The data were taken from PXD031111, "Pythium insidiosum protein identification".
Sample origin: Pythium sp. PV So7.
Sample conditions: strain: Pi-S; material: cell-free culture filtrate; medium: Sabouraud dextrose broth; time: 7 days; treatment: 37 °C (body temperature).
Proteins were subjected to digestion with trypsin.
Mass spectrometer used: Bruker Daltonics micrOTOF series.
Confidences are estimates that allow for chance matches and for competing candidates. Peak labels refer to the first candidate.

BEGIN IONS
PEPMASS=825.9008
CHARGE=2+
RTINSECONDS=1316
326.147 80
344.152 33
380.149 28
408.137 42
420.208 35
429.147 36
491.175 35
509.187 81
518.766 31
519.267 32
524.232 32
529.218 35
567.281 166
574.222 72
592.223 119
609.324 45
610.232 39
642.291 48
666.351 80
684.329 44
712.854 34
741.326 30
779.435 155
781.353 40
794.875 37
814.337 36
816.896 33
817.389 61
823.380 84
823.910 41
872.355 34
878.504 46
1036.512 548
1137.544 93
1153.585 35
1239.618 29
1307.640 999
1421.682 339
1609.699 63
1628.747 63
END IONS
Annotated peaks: y4 (420.208); y5 (567.281); y6 (666.351); y7 (779.435); y8 (878.504); y12 (1307.640); y13 (1421.682); b8 (872.355); b3-H2O (326.147); precursor-H2O^2+ (816.896); precursor-NH3^2+ (817.389)
Hits: {"[Carbamidomethyl]-ATNPGDC[Carbamidomethyl]VLVFGDTK": 0.70}